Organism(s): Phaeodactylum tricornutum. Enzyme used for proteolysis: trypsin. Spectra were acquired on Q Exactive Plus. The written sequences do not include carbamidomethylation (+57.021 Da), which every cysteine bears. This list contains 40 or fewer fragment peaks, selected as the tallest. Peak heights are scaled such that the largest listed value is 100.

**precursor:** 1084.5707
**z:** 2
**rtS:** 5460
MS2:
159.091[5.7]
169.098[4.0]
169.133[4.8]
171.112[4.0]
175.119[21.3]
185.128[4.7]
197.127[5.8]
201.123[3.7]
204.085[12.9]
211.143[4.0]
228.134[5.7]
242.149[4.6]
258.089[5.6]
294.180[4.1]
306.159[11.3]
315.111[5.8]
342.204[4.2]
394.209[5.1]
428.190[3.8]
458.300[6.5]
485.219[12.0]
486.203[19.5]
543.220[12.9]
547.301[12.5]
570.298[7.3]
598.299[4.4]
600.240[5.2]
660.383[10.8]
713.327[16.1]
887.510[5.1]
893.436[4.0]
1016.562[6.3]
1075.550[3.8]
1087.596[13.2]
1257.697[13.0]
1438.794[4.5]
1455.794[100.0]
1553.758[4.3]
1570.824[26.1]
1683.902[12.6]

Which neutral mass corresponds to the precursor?
Taking the proton mass 1.00728 off the m/z and then multiplying by 2 gives 2167.127 Da.

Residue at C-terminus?
It is arginine (R).

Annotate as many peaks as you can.
  175.12 y1 +R
  306.16 y2 +M
  547.30 y4 +QI
  660.38 y5 +I
  887.51 y7 +QV
  1016.56 y8 +E
  1087.60 y9 +A
  1257.70 y11 +GL
  1455.79 y13 +PT
  1570.82 y14 +D
  1683.90 y15 +L
  171.11 b2 +IG
  228.13 b3 +G
  485.22 b5 +PC
  598.30 b6 +L
  713.33 b7 +D
  1075.55 precursor-H2O^2+
  185.13 internal LA
  242.15 internal IQ
  258.09 internal PC
  315.11 internal GPC
  486.20 internal PCLD

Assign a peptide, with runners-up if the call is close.
IGGPCLDPTGLAEQVIQIMR (confidence 0.90)

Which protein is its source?
Beta-adaptin appendage C-terminal subdomain domain-containing protein (AP4beta, B7G374), residues 782 to 801.